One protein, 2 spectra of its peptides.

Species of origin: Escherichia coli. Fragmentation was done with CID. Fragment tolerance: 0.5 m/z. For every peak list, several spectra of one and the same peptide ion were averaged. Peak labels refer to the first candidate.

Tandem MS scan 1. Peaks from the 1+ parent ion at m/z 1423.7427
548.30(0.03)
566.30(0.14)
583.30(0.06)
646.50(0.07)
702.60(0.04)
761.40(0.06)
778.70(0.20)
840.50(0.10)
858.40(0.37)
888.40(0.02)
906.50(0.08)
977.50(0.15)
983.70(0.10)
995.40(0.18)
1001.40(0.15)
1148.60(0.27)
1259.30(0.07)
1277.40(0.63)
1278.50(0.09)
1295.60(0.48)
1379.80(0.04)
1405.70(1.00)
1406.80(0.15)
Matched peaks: 548.30 = b5-H2O, 566.30 = b5, 840.50 = y7-H2O, 858.40 = y7, 888.40 = b8-H2O, 906.50 = b8, 977.50 = y8-H2O, 995.40 = y8, 1001.40 = b9-H2O, 1148.60 = b10, 1277.40 = b11, 1278.50 = b11 isotope, 1405.70 = precursor-H2O
Interpretation: VTVEHPDKLEEK
Posterior probability: 0.99
Lower-ranked matches: n/a

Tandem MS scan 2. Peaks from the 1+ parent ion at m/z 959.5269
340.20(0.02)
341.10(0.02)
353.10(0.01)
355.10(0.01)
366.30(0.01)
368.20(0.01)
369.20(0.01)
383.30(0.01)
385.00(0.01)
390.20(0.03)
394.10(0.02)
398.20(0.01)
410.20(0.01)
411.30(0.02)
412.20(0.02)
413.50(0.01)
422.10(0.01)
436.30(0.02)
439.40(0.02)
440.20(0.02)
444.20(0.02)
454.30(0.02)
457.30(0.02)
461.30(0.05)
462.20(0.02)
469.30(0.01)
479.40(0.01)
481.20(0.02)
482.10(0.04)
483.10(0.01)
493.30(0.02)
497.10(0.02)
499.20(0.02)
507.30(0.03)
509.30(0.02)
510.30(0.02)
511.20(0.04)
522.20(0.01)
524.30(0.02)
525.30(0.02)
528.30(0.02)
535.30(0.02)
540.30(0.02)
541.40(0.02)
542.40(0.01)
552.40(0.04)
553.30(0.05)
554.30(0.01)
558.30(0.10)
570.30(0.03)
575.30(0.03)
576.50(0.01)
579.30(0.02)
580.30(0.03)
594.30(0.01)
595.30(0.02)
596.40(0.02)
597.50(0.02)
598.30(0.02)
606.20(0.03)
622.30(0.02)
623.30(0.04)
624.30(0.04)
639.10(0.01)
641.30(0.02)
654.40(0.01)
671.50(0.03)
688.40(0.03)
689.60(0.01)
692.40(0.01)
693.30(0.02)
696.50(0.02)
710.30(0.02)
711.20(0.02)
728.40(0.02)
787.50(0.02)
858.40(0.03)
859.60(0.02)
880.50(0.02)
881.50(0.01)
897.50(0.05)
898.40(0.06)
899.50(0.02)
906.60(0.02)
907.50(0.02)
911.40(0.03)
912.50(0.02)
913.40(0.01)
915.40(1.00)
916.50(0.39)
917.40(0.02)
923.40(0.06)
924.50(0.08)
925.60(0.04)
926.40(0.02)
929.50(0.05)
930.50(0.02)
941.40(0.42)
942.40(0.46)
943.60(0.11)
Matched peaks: 558.30 = y6-NH3, 941.40 = precursor-H2O, 942.40 = precursor-NH3
Interpretation: TAVINAASGR
Posterior probability: 0.99
Lower-ranked matches: n/a

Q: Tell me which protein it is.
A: Maltose/maltodextrin-binding periplasmic protein (malE, P0AEX9).

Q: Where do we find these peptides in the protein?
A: VTVEHPDKLEEK (61-72), TAVINAASGR (371-380).

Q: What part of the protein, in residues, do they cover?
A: 22 of 396 residues; coverage 6%.